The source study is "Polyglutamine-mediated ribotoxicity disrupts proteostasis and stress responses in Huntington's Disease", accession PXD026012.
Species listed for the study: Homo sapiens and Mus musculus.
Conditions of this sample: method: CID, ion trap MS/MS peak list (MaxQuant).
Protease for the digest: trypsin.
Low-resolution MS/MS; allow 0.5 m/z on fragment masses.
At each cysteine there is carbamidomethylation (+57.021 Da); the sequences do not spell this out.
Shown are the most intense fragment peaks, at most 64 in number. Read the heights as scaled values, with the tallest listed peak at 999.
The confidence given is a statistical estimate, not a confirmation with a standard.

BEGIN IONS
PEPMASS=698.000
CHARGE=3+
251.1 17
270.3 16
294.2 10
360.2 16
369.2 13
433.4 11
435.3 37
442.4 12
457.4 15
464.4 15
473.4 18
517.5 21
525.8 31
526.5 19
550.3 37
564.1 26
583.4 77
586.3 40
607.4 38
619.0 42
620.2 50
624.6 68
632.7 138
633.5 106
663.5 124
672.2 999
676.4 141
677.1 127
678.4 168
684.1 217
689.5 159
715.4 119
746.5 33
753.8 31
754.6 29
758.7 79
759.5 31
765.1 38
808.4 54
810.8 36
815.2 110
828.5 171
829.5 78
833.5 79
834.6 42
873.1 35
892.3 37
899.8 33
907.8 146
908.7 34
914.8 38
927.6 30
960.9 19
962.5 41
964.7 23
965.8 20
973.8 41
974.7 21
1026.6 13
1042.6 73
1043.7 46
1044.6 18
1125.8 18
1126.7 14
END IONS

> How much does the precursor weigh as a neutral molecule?
It comes to 2090.978 Da, via (m/z − 1.00728) × 3.

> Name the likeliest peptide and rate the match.
- DYGKESQAK[Carbamyl]DVIEEYFK | 85%
- anything else | 15%

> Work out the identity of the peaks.
b9++ (525.8), b10++ (583.4), y4 (586.3), y9++ (607.4), b11++ (632.7), b6-NH3 (663.5), b12++ (689.5), y5 (715.4), b7 (808.4), y13++ (815.2), y6 (828.5), y6 isotope (829.5), y15++ (907.8), y7 (927.6), b16++ (973.8), y8 (1042.6), y8 isotope (1043.7)

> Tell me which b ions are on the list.
b7, b9, b10, b11, b12 and b16.

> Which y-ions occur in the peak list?
y4, y5, y6, y7, y8, y9, y13 and y15.